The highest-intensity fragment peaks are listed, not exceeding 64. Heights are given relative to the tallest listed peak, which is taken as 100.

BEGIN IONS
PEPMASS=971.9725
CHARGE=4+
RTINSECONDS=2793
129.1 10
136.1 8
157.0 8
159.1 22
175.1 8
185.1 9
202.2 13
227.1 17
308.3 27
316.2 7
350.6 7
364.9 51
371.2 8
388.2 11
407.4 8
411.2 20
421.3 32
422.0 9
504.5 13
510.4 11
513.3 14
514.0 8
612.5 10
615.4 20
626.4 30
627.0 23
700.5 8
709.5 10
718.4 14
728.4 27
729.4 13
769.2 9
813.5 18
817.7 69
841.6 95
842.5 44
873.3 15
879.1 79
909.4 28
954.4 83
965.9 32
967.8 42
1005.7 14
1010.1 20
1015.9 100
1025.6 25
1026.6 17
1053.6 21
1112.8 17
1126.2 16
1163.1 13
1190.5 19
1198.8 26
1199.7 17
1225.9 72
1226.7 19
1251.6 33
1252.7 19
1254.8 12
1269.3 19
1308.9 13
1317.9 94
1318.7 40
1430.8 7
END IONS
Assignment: RSFSHLLPSPEPSPEGSYVGQHSQGLGGHYADSYLK - strong, 90%
PTMs: none | Elemental formula: C173H254N48O55 | Error: +1.4 ppm | Share of listed intensity explained: 71% | Observed mass: 3883.861 Da | Stretches of unproven order: R1-H5, P8-S9, P10-E11, P14-E15, G16-G25, L26-G27, G28-D32, S33-K36
Ions assigned:
129.1: a1 or y1-H2O
136.1: Y immonium
308.3: b5²⁺
364.9: b6²⁺
421.3: b7²⁺
510.4: y4
513.3: b9²⁺
612.5: y11²⁺
615.4: b5
626.4: b11²⁺
700.5: a6
718.4: b13²⁺
728.4: b6
729.4: b6 M+1
813.5: a7
817.7: y23³⁺
841.6: b7
842.5: b7 M+1
879.1: y25³⁺
954.4: y27³⁺
967.8: parent-H2O⁴⁺
1015.9: y29³⁺
1025.6: b9
1026.6: b9 M+1
1053.6: y9
1112.8: y21²⁺
1126.2: b32³⁺
1225.9: y23²⁺
1251.6: b11
1252.7: b11 M+1
1269.3: y24²⁺
1317.9: y25²⁺
1430.8: y27²⁺

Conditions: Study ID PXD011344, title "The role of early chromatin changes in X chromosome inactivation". Derived from Mus musculus. Proteins were cut into peptides with trypsin. How were the spectra acquired? On Orbitrap Fusion, using HCD. MS2 resolution: low (0.5 m/z tolerance).